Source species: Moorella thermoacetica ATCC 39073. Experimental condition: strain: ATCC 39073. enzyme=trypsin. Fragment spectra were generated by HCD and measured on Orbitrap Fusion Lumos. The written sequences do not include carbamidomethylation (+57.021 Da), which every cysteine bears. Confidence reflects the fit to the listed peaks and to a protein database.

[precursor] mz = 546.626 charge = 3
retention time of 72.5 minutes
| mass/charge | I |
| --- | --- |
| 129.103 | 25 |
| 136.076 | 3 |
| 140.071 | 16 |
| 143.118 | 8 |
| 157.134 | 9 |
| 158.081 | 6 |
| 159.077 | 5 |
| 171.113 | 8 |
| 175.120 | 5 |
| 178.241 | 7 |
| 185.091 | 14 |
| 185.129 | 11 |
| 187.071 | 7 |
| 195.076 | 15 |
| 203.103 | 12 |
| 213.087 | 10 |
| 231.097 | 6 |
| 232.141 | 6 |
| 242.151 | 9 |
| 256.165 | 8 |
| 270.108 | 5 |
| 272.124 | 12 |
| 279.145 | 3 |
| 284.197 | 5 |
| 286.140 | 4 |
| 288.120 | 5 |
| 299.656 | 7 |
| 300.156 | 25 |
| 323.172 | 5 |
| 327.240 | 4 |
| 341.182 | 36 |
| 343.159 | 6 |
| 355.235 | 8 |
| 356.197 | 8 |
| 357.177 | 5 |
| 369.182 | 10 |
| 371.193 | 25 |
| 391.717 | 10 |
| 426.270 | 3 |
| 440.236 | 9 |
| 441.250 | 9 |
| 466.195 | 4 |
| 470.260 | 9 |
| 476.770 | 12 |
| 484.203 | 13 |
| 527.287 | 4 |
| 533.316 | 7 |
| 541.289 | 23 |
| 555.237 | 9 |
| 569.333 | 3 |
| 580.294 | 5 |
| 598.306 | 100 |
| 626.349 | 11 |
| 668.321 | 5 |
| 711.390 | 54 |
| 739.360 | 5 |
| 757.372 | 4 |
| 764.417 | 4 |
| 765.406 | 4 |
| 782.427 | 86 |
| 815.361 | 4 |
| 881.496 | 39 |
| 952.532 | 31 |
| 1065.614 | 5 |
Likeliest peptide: ETGVDALAVAIGTAHGR (prob. 0.99)
Modified residues: none
Chemical formula: C69H116N22O24
Calculated monoisotopic mass: 1636.8533 Da
Share of listed intensity explained: 80%
Measured neutral mass: 1636.856 Da
Order taken from the database: E1-T2, D5-A6, A14-H15
Assigned peaks: AV-CO internal (143.118), AL-CO internal (157.134), TG internal (159.077), AV internal (171.113), y1+ (175.120), AL internal (185.129), DA internal (187.071), a2+ (203.103), b2-H2O+ (213.087), b2+ (231.097), y2+ (232.141), AVA internal (242.151), ALA internal (256.165), b3-H2O+ (270.108), GVD internal (272.124), LAV internal (284.197), VDA internal (286.140), b3+ (288.120), y6++ (299.656), DAL internal (300.156), GVDA internal (343.159), ALAV internal (355.235), y7++ (356.197), b4-H2O+ (369.182), DALA internal (371.193), y8++ (391.717), y4+ (440.236), y9++ (441.250), y10++ (476.770), b5-H2O+ (484.203), y11++ (533.316), y5+ (541.289), b6-H2O+ (555.237), y6-H2O+ (580.294), y6+ (598.306), y13++ (626.349), b7-H2O+ (668.321), y7+ (711.390), b8-H2O+ (739.360), b8+ (757.372), y8-H2O+ (764.417), y8-NH3+ (765.406), y8+ (782.427), y9+ (881.496), y10+ (952.532), y11+ (1065.614)